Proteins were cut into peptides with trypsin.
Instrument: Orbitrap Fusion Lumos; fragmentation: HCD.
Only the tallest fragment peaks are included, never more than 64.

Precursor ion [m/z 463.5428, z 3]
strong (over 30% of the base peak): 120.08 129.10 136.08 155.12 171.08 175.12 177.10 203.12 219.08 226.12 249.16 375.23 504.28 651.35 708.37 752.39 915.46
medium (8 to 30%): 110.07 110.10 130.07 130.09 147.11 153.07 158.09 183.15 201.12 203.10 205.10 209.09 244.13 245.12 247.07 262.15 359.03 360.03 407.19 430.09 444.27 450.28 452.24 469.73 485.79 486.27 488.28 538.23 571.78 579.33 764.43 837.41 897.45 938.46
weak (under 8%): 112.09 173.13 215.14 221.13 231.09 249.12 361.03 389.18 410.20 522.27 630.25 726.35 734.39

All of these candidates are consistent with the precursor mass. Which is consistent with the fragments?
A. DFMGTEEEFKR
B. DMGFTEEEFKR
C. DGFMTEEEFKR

Pick B, DMGFTEEEFKR.

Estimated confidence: secure, 99%
Ions assigned: R-NH3 immonium at 112.09, F immonium at 120.08, y1-NH3 at 158.09, y1 at 175.12, a2 at 219.08, b2 at 247.07, y6-H2O 2+ at 410.20, y3 at 450.28, y7 2+ at 469.73, y9 2+ at 571.78, y4 at 579.33, y5 at 708.37, y6 at 837.41, y7 at 938.46